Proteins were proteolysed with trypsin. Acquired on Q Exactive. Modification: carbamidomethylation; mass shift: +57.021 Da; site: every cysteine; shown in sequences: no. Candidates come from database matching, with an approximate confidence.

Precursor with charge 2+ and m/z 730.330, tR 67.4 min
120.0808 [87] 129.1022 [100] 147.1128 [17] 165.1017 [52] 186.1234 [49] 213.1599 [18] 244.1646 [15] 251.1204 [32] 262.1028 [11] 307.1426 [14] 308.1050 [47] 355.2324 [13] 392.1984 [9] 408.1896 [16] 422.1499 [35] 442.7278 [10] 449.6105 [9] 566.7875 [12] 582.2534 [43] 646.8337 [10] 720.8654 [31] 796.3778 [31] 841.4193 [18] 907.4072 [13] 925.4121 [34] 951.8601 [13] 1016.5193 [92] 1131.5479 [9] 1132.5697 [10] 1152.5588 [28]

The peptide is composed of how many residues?
The peptide is 12 residues long.

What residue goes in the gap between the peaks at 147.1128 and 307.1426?
A residue mass of 160.0306, that of cysteine (C) with carbamidomethylation, matches the observed gap of 160.0298.

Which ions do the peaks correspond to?
ion	m/z
immonium F	120.0808
y1-H2O+	129.1022
y1+	147.1128
y2+	307.1426
b2+	308.1050
y3+	408.1896
b3+	422.1499
y5+	582.2534
y7+	796.3778
y8-H2O+	907.4072
y8+	925.4121
y10+	1152.5588

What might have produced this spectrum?
  FCNLETISSTCK - 99%

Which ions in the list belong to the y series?
y1, y2, y3, y5, y7, y8 and y10.

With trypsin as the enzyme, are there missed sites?
None were missed.

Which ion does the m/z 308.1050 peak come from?
The peak at m/z 308.1050 is the ion b2+, which here means the first 2 residues (FC), charge 1+.